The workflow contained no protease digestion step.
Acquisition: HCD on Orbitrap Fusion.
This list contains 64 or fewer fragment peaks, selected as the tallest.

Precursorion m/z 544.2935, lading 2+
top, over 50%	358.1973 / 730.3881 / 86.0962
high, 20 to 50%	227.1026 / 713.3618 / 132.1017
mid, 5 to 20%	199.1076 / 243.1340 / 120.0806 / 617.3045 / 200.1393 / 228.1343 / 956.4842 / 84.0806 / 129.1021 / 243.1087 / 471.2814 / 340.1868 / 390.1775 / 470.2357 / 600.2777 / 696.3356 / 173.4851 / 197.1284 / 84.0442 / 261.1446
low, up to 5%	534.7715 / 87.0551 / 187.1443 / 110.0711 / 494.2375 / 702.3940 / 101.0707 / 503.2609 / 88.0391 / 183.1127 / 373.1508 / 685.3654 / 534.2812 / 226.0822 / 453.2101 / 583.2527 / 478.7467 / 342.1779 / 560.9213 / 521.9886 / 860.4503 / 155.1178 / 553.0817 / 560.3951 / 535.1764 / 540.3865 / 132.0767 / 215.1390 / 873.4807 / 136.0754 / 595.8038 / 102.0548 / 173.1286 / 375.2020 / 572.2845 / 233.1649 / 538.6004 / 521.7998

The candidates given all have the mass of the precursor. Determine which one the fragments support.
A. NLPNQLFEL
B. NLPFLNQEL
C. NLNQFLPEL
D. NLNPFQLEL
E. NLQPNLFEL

C: NLNQFLPEL.

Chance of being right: 99%
Peak assignments: 84.0442 imm E-H2O; 86.0962 imm L/I; 87.0551 a(1); 101.0707 imm Q; 102.0548 imm E; 120.0806 imm F; 132.1017 y(1); 199.1076 internal-PE-CO; 200.1393 a(2); 227.1026 internal-PE; 228.1343 b(2); 243.1087 internal-NQ; 243.1340 y(2)-H2O; 261.1446 y(2); 340.1868 y(3)-H2O; 342.1779 b(3); 358.1973 y(3); 390.1775 internal-NQF; 453.2101 b(4)-NH3; 470.2357 b(4); 471.2814 y(4); 503.2609 internal-LNQF; 600.2777 b(5)-NH3; 617.3045 b(5); 702.3940 a(6); 713.3618 b(6)-NH3; 730.3881 b(6); 860.4503 y(7); 956.4842 b(8)